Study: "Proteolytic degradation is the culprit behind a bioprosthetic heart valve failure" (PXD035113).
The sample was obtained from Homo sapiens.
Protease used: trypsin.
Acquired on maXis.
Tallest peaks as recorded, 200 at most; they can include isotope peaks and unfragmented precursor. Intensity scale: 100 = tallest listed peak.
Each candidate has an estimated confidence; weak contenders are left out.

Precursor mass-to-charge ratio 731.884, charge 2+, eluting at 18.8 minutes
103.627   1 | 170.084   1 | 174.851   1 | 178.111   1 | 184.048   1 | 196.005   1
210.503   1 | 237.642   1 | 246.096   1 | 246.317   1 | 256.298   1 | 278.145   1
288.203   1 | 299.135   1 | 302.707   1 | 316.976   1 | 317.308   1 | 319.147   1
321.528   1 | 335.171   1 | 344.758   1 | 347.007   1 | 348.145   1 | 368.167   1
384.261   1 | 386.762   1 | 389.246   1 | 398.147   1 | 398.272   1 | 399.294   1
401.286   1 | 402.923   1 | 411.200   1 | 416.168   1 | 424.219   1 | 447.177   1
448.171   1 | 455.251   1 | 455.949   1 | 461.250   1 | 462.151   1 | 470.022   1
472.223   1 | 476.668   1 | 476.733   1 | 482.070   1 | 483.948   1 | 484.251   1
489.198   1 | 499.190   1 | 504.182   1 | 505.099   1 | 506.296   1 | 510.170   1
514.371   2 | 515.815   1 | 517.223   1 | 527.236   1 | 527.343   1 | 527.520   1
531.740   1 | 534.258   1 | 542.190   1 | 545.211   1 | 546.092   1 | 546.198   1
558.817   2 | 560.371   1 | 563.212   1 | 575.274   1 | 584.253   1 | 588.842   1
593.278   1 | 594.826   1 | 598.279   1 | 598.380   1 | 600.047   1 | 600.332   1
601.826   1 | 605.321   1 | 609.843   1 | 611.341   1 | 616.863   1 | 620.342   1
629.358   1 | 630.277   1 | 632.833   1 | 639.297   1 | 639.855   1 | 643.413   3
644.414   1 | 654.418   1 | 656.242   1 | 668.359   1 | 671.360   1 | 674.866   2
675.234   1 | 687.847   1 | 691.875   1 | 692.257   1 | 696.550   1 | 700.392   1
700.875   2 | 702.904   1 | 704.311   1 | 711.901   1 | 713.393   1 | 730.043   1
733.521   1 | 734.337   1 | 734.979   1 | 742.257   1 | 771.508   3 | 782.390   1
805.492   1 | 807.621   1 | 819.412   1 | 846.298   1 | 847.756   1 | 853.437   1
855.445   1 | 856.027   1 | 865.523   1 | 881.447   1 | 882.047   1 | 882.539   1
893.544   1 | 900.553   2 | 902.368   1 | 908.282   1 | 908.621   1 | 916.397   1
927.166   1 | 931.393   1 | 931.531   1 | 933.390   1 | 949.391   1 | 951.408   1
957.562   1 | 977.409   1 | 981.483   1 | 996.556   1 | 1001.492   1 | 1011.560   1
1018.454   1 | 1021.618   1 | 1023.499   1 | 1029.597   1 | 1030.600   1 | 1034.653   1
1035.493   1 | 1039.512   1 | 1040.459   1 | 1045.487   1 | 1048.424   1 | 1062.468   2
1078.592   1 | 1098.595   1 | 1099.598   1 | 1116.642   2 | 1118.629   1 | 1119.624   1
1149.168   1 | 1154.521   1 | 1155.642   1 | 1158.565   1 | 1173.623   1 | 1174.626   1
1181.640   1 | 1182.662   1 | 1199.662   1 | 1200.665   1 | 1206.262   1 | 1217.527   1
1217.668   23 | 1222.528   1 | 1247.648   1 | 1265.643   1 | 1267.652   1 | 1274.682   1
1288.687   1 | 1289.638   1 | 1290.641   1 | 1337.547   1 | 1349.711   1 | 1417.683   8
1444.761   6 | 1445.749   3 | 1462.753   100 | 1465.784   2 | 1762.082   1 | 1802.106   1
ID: (cam)-GMTSEEKEILIR [moderate, 80%]; or none of these [very weak, 20%]
Observed mass: 1461.753 Da
Matched peaks: y2 288.203; a3 319.147; y3-NH3 384.261; y3 401.286; y8-H2O(2+) 506.296; y4 514.371; b9(2+) 531.740; y9(2+) 558.817; b5 563.212; y10-H2O(2+) 600.332; y5 643.413; y5 iso1 644.414; y11(2+) 674.866; b6 692.257; y6 771.508; y7-H2O 882.539; y7 900.553; b8 949.391; y8 1029.597; y8 iso1 1030.600; b9 1062.468; y10-H2O 1199.662; y10-H2O iso1 1200.665; y10 1217.668; precursor 1462.753